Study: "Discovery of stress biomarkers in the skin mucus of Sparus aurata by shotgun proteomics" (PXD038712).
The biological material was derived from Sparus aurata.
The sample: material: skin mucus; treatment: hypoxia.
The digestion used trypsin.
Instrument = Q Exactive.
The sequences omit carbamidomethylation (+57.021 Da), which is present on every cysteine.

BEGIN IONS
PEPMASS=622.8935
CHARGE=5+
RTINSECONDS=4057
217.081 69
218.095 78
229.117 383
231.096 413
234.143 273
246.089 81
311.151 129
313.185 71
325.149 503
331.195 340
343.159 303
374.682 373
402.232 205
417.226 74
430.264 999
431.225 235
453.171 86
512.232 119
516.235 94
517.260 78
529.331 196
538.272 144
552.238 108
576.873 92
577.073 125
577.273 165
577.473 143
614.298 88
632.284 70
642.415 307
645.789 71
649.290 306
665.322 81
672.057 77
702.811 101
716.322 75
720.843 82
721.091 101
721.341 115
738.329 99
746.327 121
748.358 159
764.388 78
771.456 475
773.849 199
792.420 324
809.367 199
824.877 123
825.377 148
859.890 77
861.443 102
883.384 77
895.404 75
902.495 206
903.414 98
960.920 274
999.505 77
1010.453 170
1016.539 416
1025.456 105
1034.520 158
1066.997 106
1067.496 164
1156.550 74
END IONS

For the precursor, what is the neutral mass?
With 1.00728 as the proton mass, (m/z − 1.00728) × 5 = 3109.431 Da.

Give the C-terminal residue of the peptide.
The residue is lysine (K).

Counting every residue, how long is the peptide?
30 residues long.

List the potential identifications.
TEPVDEAHVLVDSTAAANHQAAHNDDAPSK (prob. 99%)

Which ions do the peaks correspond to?
231.096 is b2; 234.143 is y2; 313.185 is y3-H2O; 331.195 is y3; 402.232 is y4; 453.171 is internal-DEAH; 512.232 is internal-PVDEA; 516.235 is y15 3+; 517.260 is y5; 576.873 is y28 5+; 577.073 is y28 5+ M+1; 577.273 is y28 5+ M+2; 577.473 is y28 5+ M+3; 632.284 is y6; 645.789 is y12 2+; 649.290 is internal-PVDEAH; 702.811 is y13 2+; 738.329 is y14 2+; 746.327 is y7; 773.849 is y15 2+; 809.367 is y16 2+; 859.890 is y17 2+; 883.384 is y8; 895.404 is y26 3+; 903.414 is y18 2+; 960.920 is y19 2+; 1010.453 is y20 2+; 1025.456 is y10; 1066.997 is y21 2+; 1067.496 is y21 2+ M+1